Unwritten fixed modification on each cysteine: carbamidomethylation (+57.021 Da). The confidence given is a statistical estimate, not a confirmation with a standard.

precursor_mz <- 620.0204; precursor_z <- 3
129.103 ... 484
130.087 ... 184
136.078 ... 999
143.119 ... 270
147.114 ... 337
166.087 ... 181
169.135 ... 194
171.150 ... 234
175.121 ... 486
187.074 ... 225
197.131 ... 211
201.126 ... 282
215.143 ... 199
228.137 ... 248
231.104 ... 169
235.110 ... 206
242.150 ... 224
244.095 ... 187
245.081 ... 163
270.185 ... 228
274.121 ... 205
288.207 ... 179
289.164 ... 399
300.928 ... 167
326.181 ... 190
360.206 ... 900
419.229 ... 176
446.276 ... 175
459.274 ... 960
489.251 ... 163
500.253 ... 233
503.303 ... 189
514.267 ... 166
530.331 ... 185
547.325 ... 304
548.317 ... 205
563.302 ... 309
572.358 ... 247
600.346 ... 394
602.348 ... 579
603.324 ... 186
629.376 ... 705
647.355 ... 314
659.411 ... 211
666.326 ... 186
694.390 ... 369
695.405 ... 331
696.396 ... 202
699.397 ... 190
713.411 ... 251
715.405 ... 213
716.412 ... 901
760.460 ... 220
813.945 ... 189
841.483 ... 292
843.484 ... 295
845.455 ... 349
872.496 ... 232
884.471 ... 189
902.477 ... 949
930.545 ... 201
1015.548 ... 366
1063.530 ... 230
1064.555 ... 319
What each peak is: [(175.121, "y1"), (289.164, "y3"), (360.206, "y4"), (459.274, "y5"), (572.358, "y6"), (629.376, "y7"), (716.412, "y8"), (845.455, "y9"), (902.477, "y10"), (1015.548, "y11"), (228.137, "b3"), (843.484, "b9"), (699.397, "y8-NH3"), (884.471, "y10-H2O"), (563.302, "y12-H2O++"), (143.119, "a2"), (270.185, "internal GLV")]
What it could be:
1) LGGFGVAIQLGESGLVAGGR [near certain]
Mods: none; Calculated monoisotopic mass: 1857.0108 Da; Error: +15.3 ppm; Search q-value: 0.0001; Protein: Peripheral plasma membrane protein CASK (CASK, O14936); Species: Homo sapiens; Residues the ladder does not order: L1-G3, F4-Q9

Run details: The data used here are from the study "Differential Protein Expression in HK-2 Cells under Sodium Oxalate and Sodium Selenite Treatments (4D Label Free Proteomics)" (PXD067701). Origin (species): Homo sapiens. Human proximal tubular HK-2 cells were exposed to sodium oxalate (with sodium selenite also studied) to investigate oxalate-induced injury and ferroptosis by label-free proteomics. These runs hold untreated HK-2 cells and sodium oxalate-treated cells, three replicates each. Experimental condition: strain: HK-2; material: cells; treatment: sodium oxalate. Protease: trypsin. Measured on Q Exactive (HCD).